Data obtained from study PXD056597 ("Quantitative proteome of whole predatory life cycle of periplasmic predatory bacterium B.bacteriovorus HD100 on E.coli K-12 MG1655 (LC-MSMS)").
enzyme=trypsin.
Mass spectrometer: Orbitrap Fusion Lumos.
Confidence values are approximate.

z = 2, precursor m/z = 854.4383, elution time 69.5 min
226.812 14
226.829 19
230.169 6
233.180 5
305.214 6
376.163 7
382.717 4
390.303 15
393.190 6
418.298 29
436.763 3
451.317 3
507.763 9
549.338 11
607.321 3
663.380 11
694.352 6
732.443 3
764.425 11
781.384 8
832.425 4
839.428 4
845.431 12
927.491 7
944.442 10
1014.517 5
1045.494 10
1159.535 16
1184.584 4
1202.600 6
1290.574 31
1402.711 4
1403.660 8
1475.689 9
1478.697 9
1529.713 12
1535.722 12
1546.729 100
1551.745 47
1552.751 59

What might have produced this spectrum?
  (tmtpro)-LMNTYSSTLSMR (confidence 0.99)

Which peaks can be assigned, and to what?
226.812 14 n/a
226.829 19 n/a
230.169 6 n/a
233.180 5 n/a
305.214 6 tag ion
376.163 7 y3-17
382.717 4 n/a
390.303 15 a1
393.190 6 y3
418.298 29 b1
436.763 3 n/a
451.317 3 n/a
507.763 9 n/a
549.338 11 b2
607.321 3 y5
663.380 11 b3
694.352 6 y6
732.443 3 n/a
764.425 11 b4
781.384 8 y7
832.425 4 n/a
839.428 4 n/a
845.431 12 p-18^2+
927.491 7 b5
944.442 10 y8
1014.517 5 b6
1045.494 10 y9
1159.535 16 y10
1184.584 4 b8-18
1202.600 6 b8
1290.574 31 y11
1402.711 4 b10
1403.660 8 n/a
1475.689 9 n/a
1478.697 9 n/a
1529.713 12 n/a
1535.722 12 n/a
1546.729 100 n/a
1551.745 47 n/a
1552.751 59 n/a

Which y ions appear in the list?
y3, y5, y6, y7, y8, y9, y10 and y11.

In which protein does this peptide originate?
Uncharacterized protein (Bd3802, Q6MGW7), residues 54 to 65.

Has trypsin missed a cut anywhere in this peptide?
No, none.

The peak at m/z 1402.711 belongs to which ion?
The ion b10 gives the peak at m/z 1402.711; it corresponds to the first 10 residues (LMNTYSSTLS), charge 1+.